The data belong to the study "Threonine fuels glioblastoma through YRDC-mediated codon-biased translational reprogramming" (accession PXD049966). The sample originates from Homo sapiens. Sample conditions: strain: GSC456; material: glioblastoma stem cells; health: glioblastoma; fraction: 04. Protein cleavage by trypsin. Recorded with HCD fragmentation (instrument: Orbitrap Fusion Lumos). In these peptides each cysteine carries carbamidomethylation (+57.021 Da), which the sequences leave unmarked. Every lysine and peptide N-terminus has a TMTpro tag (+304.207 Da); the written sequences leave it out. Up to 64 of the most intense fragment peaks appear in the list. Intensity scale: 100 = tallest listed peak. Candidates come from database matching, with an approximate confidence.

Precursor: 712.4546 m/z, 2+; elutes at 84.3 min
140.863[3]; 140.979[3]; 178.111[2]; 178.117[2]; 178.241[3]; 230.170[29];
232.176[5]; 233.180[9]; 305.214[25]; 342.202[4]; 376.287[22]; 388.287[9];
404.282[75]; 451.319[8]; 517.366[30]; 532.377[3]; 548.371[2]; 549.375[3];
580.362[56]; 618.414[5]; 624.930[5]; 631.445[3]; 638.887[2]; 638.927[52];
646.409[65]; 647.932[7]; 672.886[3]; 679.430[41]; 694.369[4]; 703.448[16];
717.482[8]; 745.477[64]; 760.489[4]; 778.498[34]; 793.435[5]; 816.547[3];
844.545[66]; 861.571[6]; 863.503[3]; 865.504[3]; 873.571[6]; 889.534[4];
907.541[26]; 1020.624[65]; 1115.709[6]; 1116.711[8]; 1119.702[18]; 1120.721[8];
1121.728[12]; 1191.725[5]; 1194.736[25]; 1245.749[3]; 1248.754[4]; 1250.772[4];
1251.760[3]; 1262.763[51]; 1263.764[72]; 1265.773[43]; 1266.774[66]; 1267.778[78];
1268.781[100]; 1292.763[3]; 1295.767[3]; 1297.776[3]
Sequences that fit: {"VIEVVEK": "possible, 50%", "VLEVVKE": "possible, 45%"}
Observed mass: 1422.895 Da
Matched peaks (first sequence): tag ion at 305.21, internal-IEV at 342.20, a(1)+ at 376.29, b(1)+ at 404.28, y(1)+ at 451.32, b(2)+ at 517.37, y(2)+ at 580.36, a(3)+ at 618.41, b(3)+ at 646.41, y(3)+ at 679.43, precursor-H2O++ at 703.45, a(4)+ at 717.48, b(4)+ at 745.48, y(4)-H2O+ at 760.49, y(4)+ at 778.50, a(5)+ at 816.55, b(5)+ at 844.55, y(5)-H2O+ at 889.53, y(5)+ at 907.54, y(6)+ at 1020.62